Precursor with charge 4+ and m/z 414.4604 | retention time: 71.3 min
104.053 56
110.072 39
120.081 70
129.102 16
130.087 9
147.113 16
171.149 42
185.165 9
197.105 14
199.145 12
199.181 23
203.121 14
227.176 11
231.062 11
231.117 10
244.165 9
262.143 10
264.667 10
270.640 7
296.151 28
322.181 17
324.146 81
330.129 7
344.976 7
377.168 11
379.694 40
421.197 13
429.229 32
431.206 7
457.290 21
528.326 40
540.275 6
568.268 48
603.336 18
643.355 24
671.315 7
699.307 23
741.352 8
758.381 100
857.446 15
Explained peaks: 147.113 y1+, 244.165 y2+, 457.290 y4+, 528.326 y5+, 264.667 y5++, 643.355 y6+, 322.181 y6++, 758.381 y7+, 379.694 y7++, 857.446 y8+, 429.229 y8++, 324.146 b2+, 421.197 b3+, 568.268 b4+, 699.307 b5+, 129.102 y1-H2O+, 130.087 y1-NH3+, 741.352 y7-NH3+, 296.151 a2+, 540.275 a4+, 671.315 a5+, 171.149 internal VV-CO, 199.145 internal VV, 203.121 internal MV-CO, 231.062 internal N[Deamidated]D, 231.117 internal MV, 330.129 internal VN[Deamidated]D, 431.206 internal WPF, 104.053 imm(M), 110.072 imm(H), 120.081 imm(F)
Assignment: HWPFMVVN[Deamidated]DAGRPK - very strong, 99%
Chemical formula: C76H111N21O19S | Theoretical neutral mass: 1653.8086 Da | Precursor error: +2.4 ppm | Intensity explained: 88% | From protein: Heat shock cognate 71 kDa protein (Hspa8, P63017) | Taxon: Mus musculus

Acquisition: Organism of origin: Mus musculus. Recorded for this sample: strain: C57BL/10J; extract: SDS lysate, MED FASP LysC and trypsin digest. The protease here was trypsin. Acquired on Q Exactive HF with HCD.